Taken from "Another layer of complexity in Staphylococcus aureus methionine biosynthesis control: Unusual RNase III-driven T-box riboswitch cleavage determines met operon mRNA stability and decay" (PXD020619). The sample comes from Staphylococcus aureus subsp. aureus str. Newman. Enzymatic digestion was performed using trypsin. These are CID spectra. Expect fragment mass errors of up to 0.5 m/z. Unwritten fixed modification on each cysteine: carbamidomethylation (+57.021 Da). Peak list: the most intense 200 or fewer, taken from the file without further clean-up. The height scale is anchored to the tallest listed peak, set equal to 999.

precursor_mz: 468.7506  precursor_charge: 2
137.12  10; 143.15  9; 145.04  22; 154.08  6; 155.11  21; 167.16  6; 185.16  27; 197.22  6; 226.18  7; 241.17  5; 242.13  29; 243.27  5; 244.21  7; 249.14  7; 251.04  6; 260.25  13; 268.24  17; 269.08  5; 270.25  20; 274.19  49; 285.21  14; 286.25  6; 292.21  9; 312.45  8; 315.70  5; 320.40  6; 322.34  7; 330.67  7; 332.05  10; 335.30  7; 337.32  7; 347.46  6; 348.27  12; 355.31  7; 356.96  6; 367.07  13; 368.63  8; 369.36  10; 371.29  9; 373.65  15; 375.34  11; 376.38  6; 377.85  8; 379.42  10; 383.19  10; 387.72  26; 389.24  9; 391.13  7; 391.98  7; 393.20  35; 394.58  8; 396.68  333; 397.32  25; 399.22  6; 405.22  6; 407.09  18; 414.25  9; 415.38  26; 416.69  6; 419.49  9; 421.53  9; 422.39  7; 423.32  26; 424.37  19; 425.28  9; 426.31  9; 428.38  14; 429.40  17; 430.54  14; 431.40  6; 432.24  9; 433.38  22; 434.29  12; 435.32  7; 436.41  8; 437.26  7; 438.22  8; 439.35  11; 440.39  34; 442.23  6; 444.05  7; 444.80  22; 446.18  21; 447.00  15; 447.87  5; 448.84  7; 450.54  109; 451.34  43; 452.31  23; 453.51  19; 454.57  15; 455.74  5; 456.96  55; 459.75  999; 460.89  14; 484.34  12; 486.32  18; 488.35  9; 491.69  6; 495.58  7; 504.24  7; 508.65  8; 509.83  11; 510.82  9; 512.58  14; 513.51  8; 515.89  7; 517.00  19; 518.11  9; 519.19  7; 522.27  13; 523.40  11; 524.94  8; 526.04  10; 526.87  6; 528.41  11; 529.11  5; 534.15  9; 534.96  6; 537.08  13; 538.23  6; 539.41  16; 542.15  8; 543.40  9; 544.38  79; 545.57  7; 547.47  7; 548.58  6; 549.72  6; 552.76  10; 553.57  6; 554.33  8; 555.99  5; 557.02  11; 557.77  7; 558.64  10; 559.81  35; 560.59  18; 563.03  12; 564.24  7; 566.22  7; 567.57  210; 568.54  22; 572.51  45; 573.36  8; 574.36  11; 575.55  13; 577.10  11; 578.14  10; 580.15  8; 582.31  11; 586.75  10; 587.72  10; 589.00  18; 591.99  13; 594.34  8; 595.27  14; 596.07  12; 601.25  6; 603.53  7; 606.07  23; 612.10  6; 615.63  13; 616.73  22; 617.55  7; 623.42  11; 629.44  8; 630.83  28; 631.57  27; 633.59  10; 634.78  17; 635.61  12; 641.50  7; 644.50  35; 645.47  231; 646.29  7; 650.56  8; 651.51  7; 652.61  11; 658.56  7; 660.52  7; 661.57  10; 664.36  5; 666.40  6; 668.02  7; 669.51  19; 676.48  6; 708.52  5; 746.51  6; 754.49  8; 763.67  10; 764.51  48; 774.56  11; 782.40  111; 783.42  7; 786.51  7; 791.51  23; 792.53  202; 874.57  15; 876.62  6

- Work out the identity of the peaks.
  [(155.11, "y1"), (415.38, "y3"), (544.38, "y4"), (645.47, "y5"), (792.53, "y6"), (396.68, "y6 2+"), (440.39, "y7 2+"), (145.04, "b2"), (393.20, "b4"), (782.40, "b7"), (274.19, "b3-H2O"), (764.51, "b7-H2O"), (459.75, "p-H2O 2+"), (545.57, "y4 isotope"), (646.29, "y5 isotope"), (783.42, "b7 isotope")]

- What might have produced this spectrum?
  1. GSFTEFIK(+8.01) (prob. 99%)

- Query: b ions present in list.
  b2, b4 and b7.